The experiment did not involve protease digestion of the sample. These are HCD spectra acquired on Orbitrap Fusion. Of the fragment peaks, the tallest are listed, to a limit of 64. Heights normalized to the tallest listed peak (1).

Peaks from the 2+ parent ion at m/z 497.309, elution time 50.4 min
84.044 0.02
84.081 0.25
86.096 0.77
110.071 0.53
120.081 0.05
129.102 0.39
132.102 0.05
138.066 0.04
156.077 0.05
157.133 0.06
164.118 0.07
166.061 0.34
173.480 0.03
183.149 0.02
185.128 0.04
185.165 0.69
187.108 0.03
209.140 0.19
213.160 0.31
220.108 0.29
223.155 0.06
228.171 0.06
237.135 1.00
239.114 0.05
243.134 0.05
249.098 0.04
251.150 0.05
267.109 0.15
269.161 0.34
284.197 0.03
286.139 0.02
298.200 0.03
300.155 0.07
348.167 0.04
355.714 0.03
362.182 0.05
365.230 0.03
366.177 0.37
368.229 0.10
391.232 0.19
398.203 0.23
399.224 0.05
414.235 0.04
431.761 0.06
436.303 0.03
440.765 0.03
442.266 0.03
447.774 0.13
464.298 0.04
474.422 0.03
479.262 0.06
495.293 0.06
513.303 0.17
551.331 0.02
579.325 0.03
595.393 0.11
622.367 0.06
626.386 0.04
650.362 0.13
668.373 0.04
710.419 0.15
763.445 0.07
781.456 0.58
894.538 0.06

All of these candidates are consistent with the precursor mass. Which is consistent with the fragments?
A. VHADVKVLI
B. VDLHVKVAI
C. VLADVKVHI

The answer is VLADVKVHI, option C. The matched b and y ions number 6 for A, 4 for B and 16 for C.

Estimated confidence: firm
Peak annotations: y1 +I 132.102, y2 +H 269.161, y3 +V 368.229, y5 +VK 595.393, y5++ 298.200, y6 +D 710.419, y6++ 355.714, y7 +A 781.456, y7++ 391.232, y8 +L 894.538, y8++ 447.774, b2 +VL 213.160, b3 +A 284.197, b4 +D 399.224, b6 +VK 626.386, b8++ +VH 431.761, y2-H2O 251.150, y7-H2O 763.445, a2 185.165, int. LA-CO 157.133, int. LA 185.128, int. VH-CO 209.140, int. VK 228.171, int. VH 237.135, int. ADV 286.139, int. LAD 300.155, int. KVH 365.230, int. ADVK 414.235, int. DVKV 442.266, int. VKVH 464.298, immonium K-NH3 84.081, immonium L/I 86.096, immonium H 110.071